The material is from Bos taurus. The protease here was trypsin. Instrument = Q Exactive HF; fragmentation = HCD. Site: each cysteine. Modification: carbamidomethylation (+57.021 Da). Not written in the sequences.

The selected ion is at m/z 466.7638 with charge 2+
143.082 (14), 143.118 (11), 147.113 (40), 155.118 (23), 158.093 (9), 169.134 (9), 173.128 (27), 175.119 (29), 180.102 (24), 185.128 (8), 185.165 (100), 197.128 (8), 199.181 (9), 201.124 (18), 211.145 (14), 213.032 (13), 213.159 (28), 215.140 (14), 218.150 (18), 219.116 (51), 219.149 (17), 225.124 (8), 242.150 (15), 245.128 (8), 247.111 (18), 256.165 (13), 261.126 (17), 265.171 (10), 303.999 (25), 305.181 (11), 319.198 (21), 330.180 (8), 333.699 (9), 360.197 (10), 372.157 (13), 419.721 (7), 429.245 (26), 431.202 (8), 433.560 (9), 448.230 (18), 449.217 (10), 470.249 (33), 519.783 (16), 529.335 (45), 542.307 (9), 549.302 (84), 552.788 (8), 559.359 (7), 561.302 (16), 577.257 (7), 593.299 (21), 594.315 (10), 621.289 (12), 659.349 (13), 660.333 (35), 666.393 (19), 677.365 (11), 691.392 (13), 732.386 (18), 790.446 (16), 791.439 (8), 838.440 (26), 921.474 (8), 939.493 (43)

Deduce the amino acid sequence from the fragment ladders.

Neutral precursor mass: 931.513 Da, from m/z 466.7638 at charge 2+.

y-ion ladder, read starting at the C-terminus, from H2O plus a proton (19.018):
y1 147.113: +128.095 = K
y2 218.150: +71.037 = A
y3 305.181: +87.031 = S
y5 549.302: +244.121 = tentatively F + P, or L/I + M, order unknown
y6 677.365: +128.063 = Q
y7 790.446: +113.081 = L/I
Beyond the last y ion, up to the whole peptide (MH+): 142.07 = perhaps A + A

b ladder from the N-terminus, baseline proton = 1.007:
b2 143.082: +142.075 = perhaps A + A
b3 256.165: +113.083 = L/I

Combined: [142.075 Da]LQ[244.121 Da]SAK. These steps give only the mass of each gap. Each L may be isoleucine.

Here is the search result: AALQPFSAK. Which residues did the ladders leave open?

AA weighs 142.074, for the gap of 142.075.
PF weighs 244.121, for the gap of 244.121.
Whole peptide: calculated 931.513 Da, measured 931.513.

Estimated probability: 99%
Peaks accounted for: b2 = 143.082; y1 = 147.113; y2-NH3 = 201.124; y2 = 218.150; b3 = 256.165; y3 = 305.181; y6-H2O++ = 330.180; y5 = 549.302; y6-H2O = 659.349; y6-NH3 = 660.333; y6 = 677.365; y7 = 790.446
Further peaks fit a co-eluting peptide: VIM[+15.9949]VTGDHPITAK (3+), giving b2 = 213.159; y3 = 319.198; b3 = 360.197; y5 = 529.335; y6 = 666.393; y8 = 838.440; y9 = 939.493